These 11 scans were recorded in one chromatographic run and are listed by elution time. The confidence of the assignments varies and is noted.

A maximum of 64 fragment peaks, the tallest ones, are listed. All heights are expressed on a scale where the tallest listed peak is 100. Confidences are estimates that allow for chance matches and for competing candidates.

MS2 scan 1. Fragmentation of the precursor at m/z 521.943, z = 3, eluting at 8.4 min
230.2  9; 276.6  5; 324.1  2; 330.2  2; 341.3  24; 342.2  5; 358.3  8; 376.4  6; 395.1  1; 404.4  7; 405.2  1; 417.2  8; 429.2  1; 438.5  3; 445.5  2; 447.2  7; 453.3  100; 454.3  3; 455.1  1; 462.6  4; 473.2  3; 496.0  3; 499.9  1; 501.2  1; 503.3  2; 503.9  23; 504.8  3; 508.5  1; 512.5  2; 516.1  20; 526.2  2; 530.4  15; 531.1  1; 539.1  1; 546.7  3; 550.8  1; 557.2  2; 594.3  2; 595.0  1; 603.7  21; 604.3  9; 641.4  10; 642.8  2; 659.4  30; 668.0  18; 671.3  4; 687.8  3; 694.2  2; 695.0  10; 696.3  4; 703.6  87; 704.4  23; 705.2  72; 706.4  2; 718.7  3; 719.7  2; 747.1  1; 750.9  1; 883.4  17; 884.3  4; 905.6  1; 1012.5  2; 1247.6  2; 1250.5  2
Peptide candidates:
1. [TMT6plex]-QAQNPDEGPK[TMT6plex] with a sodium ion in place of a proton (+21.982 Da) (unlocalised) - 90%
Protein's organism: Mus musculus
Assigned peaks: y1 (376.4), y6++ (447.2), b6++ (453.3), y2 (473.2), precursor-H2O+++ (516.1), y3 (530.4), y9++ (603.7), y4-H2O (641.4), y4 (659.4), b4 (671.3)

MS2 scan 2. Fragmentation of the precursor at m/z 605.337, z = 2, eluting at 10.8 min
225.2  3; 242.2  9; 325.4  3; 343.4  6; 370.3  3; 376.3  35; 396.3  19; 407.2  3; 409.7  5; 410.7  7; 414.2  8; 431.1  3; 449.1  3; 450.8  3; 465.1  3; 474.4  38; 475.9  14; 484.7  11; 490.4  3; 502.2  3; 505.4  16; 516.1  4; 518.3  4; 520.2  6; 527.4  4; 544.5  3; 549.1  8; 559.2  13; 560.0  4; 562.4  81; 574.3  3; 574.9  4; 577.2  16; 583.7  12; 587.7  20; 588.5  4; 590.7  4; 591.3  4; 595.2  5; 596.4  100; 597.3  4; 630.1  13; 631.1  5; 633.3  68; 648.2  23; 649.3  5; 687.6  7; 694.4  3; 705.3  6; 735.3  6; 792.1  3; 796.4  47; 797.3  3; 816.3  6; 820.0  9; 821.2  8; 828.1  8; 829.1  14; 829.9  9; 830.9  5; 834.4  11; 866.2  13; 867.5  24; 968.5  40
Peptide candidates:
1. LQTAYAGEK[TMT6plex] - 99%
PTMs: a TMT 6/10/11-plex tag on K9; Explained intensity: 67%; Order taken from the database: L1-Q2
Assigned peaks: b2-NH3 (225.2), b2 (242.2), y1 (376.3), b4-H2O (396.3), b4 (414.2), y7-H2O++ (475.9), y7++ (484.7), y2 (505.4), b5-H2O (559.2), b5-H2O isotope (560.0), y3 (562.4), b5 (577.2), precursor-H2O++ (596.4), y4 (633.3), b6 (648.2), b6 isotope (649.3), b7 (705.3), y5 (796.4), y5 isotope (797.3), b8-H2O (816.3), b8 (834.4), y6 (867.5), y7 (968.5)

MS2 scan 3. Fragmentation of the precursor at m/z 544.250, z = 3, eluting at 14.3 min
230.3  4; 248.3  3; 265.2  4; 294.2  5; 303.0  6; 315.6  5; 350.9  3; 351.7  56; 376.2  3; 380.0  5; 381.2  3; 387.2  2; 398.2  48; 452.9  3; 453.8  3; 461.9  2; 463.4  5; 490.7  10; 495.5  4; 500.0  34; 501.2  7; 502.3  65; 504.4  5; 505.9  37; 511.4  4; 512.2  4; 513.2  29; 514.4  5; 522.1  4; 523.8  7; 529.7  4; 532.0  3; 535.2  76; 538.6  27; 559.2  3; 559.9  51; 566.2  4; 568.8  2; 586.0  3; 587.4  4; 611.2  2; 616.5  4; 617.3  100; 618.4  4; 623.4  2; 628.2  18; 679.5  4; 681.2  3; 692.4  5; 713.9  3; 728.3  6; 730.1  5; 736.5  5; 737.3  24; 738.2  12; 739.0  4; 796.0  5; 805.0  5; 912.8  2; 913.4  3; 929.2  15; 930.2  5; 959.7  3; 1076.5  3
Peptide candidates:
1. [TMT6plex]-K[TMT6plex]DWDDDQND with a sodium ion in place of a proton (+21.982 Da); the site is not settled - 90%
Assigned peaks: b2++ (351.7), y3 (398.2), b4++ (502.3), y4 (513.2), y4 isotope (514.4), precursor-H2O+++ (538.6), b5++ (559.9), b1 (587.4), b6++ (617.3), y5 (628.2), y7 (929.2), y7 isotope (930.2)

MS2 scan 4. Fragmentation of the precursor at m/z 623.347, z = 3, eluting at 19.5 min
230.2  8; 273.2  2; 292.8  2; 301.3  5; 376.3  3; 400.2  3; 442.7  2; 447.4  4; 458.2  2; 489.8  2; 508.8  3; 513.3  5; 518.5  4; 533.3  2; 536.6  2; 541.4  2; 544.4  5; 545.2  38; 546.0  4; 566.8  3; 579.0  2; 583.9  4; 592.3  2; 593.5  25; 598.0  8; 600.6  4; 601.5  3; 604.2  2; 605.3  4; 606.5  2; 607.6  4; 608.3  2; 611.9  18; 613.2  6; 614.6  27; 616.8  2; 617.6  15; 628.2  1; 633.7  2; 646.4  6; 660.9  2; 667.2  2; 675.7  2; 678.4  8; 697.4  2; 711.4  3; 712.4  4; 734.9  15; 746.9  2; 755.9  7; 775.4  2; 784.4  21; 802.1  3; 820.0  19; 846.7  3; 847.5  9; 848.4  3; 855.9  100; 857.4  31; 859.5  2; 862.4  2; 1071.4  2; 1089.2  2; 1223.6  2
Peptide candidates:
1. [TMT6plex]-AVLAQGQSSEQAAK[TMT6plex] and a sodium ion in place of a proton (+21.982 Da), position not fixed by the fragments - 90%
Protein's organism: Mus musculus
Assigned peaks: a1 (273.2), b1 (301.3), y1 (376.3), b2 (400.2), y2 (447.4), b3 (513.3), y3 (518.5), y8-H2O++ (541.4), y9++ (579.0), b10++ (611.9), precursor-H2O+++ (617.6), y4 (646.4), y11++ (678.4), b12++ (711.4), b5 (712.4), y12++ (734.9), b13++ (746.9), y13-H2O++ (775.4), y13++ (784.4)

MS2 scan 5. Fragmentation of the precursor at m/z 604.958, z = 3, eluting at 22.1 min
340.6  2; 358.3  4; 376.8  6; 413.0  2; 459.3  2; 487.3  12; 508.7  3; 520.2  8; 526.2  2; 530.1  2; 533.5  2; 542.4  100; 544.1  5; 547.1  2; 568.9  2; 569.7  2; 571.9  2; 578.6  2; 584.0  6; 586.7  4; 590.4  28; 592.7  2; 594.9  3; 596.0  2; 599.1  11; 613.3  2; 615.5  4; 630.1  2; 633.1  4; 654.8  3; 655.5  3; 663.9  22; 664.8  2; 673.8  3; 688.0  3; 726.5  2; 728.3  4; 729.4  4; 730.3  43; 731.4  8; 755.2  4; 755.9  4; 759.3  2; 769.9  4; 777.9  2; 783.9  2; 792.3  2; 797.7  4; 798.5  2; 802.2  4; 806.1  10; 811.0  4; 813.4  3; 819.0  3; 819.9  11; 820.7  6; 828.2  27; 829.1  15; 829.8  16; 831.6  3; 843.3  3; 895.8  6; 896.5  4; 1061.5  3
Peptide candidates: no reliable match

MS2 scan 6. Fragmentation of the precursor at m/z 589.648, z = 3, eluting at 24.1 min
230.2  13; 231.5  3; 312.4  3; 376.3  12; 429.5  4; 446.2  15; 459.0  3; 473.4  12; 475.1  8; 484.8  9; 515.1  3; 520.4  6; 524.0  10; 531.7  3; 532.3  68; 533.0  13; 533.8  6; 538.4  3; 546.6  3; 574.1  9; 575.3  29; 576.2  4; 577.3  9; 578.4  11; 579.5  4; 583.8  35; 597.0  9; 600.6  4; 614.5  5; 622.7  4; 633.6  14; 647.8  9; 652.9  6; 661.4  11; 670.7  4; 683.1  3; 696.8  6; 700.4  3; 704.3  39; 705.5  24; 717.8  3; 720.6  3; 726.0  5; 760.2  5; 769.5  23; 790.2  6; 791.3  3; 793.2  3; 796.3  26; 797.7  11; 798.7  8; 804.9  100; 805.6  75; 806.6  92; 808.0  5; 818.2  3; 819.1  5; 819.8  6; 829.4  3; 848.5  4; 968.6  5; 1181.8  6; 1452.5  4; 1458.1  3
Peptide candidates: no peptide assigned

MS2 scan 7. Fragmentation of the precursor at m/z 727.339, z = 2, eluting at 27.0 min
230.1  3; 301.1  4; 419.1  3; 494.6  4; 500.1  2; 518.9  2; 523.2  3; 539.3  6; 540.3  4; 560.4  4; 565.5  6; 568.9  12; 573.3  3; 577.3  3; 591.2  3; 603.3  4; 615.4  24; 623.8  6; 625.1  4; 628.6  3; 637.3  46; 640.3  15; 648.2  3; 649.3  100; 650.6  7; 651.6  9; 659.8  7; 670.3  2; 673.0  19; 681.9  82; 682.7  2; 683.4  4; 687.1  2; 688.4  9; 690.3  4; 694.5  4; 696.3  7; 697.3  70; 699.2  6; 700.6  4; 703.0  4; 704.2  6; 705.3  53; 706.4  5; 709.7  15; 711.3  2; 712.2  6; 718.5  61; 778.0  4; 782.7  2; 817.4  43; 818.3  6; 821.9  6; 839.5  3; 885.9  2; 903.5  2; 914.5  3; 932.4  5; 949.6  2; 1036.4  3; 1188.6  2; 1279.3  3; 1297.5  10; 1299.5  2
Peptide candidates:
1. [TMT6plex]-AAQDFFSTC[Carbamidomethyl]R and a sodium ion in place of a proton (+21.982 Da), position not fixed by the fragments - 90%
Assigned peaks: b1 (301.1), y3-NH3 (419.1), y4 (523.2), y9++ (577.3), b4 (637.3), y5 (670.3), precursor-H2O++ (718.5), y6 (817.4), y6 isotope (818.3), b6-NH3 (914.5)

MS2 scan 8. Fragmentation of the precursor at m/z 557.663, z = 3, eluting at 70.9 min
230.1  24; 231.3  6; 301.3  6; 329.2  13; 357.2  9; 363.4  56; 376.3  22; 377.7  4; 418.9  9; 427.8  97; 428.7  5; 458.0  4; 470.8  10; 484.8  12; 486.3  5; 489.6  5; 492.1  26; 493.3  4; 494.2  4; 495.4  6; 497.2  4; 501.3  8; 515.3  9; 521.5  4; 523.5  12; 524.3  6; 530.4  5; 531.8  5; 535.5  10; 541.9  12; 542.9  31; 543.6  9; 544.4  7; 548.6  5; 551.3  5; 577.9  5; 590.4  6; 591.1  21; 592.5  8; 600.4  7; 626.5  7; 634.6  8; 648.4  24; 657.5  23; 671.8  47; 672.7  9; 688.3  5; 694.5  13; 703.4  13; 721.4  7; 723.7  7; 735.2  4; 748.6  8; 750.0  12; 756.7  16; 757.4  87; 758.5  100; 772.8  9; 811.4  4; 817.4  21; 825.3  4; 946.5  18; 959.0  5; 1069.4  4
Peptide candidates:
1. [TMT6plex]-VYPVEETLLK[TMT6plex] plus a sodium ion in place of a proton (+21.982 Da), site not determined - 90%
Protein's organism: Mus musculus
Assigned peaks: a1 (301.3), b1 (329.2), y1 (376.3), y5-H2O++ (418.9), y5++ (427.8), b6++ (484.8), y6++ or b2 (492.1), b7++ (535.5), y7++ (541.9), y8++ (590.4), b9++ (648.4), y9++ (671.8), b4 (688.3), y4 (703.4), b5 (817.4), b7 (1069.4)

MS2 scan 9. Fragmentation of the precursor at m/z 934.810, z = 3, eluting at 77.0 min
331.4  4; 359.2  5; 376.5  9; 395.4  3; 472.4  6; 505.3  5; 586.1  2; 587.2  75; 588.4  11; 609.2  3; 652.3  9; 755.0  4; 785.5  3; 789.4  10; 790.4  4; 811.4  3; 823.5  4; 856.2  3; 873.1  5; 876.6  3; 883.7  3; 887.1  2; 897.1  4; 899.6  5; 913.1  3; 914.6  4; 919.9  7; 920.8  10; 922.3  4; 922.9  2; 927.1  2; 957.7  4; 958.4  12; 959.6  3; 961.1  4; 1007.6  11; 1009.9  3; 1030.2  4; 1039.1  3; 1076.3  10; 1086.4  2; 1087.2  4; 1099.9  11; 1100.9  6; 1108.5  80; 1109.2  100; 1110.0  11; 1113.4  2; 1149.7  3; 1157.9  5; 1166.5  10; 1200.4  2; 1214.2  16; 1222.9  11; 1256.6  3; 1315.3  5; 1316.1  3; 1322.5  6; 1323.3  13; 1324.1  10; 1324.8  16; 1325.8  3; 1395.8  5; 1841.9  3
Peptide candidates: unassigned

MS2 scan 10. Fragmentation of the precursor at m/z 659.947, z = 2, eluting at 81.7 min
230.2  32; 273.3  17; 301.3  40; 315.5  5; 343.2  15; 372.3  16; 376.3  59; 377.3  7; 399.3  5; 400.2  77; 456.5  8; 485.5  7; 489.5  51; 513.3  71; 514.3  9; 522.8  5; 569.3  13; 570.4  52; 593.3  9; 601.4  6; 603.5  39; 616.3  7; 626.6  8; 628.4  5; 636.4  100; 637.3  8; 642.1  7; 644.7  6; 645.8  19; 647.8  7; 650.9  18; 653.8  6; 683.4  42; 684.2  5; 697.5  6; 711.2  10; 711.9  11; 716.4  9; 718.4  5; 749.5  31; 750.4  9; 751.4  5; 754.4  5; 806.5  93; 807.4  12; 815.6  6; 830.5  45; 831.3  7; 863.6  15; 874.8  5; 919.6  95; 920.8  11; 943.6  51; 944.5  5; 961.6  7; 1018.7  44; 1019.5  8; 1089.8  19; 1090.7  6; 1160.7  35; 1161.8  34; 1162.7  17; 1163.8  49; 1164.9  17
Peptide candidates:
1. [TMT6plex]-AVLGIFLK[TMT6plex] - 80%
2. [TMT6plex]-AVIGIFLK[TMT6plex] - 20%
These differ only by I and L, which have the same mass.
Assigned peaks, taking the likeliest candidate: a1 (273.3), b1 (301.3), a2 (372.3), y1 (376.3), y1 isotope (377.3), b2 (400.2), a3 (485.5), y2 (489.5), b3 (513.3), b3 isotope (514.3), b4 (570.4), y3 (636.4), y3 isotope (637.3), precursor-H2O++ (650.9), b5 (683.4), b5 isotope (684.2), y4 (749.5), y4 isotope (750.4), y5 (806.5), y5 isotope (807.4), b6 (830.5), b6 isotope (831.3), y6 (919.6), y6 isotope (920.8), b7 (943.6), b7 isotope (944.5), y7 (1018.7), y7 isotope (1019.5)

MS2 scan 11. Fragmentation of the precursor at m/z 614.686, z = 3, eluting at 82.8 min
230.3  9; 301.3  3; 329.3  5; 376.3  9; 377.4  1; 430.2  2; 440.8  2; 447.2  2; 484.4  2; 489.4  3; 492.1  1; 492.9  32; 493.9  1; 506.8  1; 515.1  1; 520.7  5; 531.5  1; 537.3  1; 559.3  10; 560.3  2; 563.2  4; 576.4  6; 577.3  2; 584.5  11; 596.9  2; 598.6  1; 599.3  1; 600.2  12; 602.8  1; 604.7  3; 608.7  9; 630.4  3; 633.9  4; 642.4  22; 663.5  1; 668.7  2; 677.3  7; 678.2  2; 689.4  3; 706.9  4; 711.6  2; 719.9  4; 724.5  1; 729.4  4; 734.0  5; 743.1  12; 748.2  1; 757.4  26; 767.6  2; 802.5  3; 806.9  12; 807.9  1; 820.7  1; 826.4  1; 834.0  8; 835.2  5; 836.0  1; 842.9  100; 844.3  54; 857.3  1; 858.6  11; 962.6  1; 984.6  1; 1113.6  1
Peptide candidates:
1. [TMT6plex]-VTEAVEC[Carbamidomethyl]LLSLK[TMT6plex] and a sodium ion in place of a proton (+21.982 Da), position not fixed by the fragments - 90%
Protein's organism: Mus musculus
Assigned peaks: a1 (301.3), b1 (329.3), y1 (376.3), y1 isotope (377.4), b2 (430.2), y2 (489.4), b7++ (520.7), b3 (559.3), b3 isotope (560.3), y3 (576.4), precursor-H2O+++ (608.7), b4 (630.4), y9++ (642.4), b10++ (677.3), y4 (689.4), y10++ (706.9), b5 (729.4), b11++ (734.0), y11++ (757.4), y5 (802.5)

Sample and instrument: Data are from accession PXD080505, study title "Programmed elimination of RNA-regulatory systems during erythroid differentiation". Species listed for the study: Homo sapiens and Mus musculus. The sample: material: sorted blood reticulocytes; method: TMT multiplexed, SPS-MS3 with FAIMS; fraction: BPRP fraction 07. The enzyme used for digestion was trypsin. Fragmentation technique: CID. Low-resolution MS/MS; allow 0.5 m/z on fragment masses.